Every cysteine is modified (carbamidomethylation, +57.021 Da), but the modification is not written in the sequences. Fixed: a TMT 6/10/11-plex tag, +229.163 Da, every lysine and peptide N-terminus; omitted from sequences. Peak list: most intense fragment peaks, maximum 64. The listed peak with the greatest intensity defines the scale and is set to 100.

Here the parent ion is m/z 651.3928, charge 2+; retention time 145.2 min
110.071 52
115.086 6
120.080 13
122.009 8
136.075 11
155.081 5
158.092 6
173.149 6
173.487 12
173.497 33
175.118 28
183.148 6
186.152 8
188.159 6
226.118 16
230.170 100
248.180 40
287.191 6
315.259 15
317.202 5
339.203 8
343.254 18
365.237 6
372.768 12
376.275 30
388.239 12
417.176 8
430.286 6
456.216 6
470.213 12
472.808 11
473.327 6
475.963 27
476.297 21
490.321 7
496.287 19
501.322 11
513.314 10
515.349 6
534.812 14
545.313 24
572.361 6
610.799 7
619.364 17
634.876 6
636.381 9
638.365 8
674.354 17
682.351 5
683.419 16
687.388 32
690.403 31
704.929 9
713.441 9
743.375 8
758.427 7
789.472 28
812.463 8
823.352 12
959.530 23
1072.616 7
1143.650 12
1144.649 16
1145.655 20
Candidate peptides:
  LFEAVPQLR - secure, 99%
Mods: only the fixed ones; Chemical formula: C58[13C]4H101N14[15N]O15; Calculated monoisotopic mass: 1300.7706 Da; Mass error: +0.3 ppm; Explained intensity: 36%; Bonds covered: 6 of 8; Precursor neutral mass: 1300.771 Da; Order not fixed by the main ion series: P6-L8
Assigned peaks: y1 = 175.118 | y4 = 513.314 | y6 = 683.419 | y7 = 812.463 | y8 = 959.530 | b1 = 343.254 | b2 = 490.321 | b3 = 619.364 | b4 = 690.403 | b5 = 789.472 | y1-NH3 = 158.092 | y4-NH3 = 496.287 | a1 = 315.259 | int PQL = 339.203 | imm. F = 120.080 | whole tag = 230.170

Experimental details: The analysed material came from Sus scrofa domesticus. Sample details: strain: Large White; material: myocardial tissue. Proteins were digested with trypsin. Run on Orbitrap Fusion, fragmented with HCD.